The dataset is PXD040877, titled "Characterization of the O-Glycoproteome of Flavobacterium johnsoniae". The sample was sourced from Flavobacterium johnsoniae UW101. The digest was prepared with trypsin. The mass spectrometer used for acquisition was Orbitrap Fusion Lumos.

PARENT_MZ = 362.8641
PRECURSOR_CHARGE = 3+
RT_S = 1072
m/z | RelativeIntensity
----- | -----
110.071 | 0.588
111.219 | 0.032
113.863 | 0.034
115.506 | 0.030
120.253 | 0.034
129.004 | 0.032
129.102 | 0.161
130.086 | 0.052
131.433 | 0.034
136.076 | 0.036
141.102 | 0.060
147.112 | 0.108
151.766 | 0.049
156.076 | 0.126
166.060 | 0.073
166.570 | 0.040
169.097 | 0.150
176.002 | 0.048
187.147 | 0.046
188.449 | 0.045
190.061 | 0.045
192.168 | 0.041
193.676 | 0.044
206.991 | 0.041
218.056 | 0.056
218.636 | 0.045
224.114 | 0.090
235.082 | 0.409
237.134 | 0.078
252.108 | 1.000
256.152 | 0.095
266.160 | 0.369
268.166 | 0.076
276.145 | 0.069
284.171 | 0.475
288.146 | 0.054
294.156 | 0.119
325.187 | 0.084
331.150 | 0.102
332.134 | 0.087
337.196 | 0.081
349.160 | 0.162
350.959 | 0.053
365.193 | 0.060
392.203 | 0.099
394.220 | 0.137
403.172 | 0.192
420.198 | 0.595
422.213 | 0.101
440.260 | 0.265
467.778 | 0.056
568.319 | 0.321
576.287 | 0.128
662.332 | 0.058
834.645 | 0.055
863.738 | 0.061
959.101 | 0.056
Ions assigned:
y1 +K 147.112
y2 +H 284.171
y4 +GV 440.260
y5++ +A 256.152
y6 +G 568.319
b2 +NH 252.108
b3 +P 349.160
b4 +A 420.198
b6 +VG 576.287
y1-H2O 129.102
y1-NH3 130.086
y2-H2O 266.160
b2-NH3 235.082
b3-H2O 331.150
b3-NH3 332.134
b3-NH3++ 166.570
b4-NH3 403.172
a2 224.114
a4 392.203
int. PA-CO 141.102
int. PA 169.097
int. VH 237.134
int. PAV 268.166
int. GVH 294.156
int. PAVG 325.187
int. AGVH 365.193
H immonium 110.071
Interpretation: NHPAVGAGVHK (high)
Precursor mass error: -2.3 ppm
Explained intensity: 78%
Bonds covered: 8 of 10
Species: Flavobacterium johnsoniae
Order taken from the database: N1-H2, G8-V9